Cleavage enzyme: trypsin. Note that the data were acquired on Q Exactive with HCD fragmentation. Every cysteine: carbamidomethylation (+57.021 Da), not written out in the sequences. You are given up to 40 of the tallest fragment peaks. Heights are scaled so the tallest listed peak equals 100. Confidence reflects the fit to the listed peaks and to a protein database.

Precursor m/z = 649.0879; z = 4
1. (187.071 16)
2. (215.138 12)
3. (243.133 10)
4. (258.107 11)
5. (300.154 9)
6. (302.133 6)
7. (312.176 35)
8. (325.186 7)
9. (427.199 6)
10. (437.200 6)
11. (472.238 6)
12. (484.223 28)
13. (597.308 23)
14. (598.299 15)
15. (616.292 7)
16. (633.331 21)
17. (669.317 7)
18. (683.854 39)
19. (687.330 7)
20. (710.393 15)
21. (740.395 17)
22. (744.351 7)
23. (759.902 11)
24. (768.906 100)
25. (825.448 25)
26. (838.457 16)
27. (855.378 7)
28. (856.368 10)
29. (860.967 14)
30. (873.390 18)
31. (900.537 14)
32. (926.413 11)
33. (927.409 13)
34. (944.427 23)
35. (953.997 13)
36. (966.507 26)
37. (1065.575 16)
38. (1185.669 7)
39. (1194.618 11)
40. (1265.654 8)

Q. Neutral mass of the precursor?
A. That works out to 2592.322 Da: (m/z − 1.00728) × 4.

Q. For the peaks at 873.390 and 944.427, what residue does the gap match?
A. Gap 71.037: alanine (A), residue mass 71.037.

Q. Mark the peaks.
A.
- 187.07: internal-EG
- 215.14: a2
- 243.13: b2
- 258.11: internal-AGE
- 300.15: b3
- 302.13: internal-TAE
- 312.18: y2
- 427.20: y3
- 484.22: y4
- 597.31: y5
- 616.29: b6
- 633.33: y11^2
- 669.32: b7-H2O
- 683.85: y12^2
- 687.33: b7
- 710.39: y6
- 740.40: y13^2
- 744.35: b8
- 759.90: y14-H2O^2
- 768.91: y14^2
- 825.45: y15^2
- 838.46: y7
- 855.38: b9-H2O
- 856.37: b9-NH3
- 860.97: y16^2
- 873.39: b9
- 926.41: b10-H2O
- 927.41: b10-NH3
- 944.43: b10
- 954.00: y18^2
- 966.51: y8
- 1065.58: y9
- 1194.62: y10
- 1265.65: y11

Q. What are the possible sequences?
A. IEGTNTAGEAIGLTAEVQQLLGDHR, probability 0.99

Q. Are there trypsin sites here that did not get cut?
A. None were missed.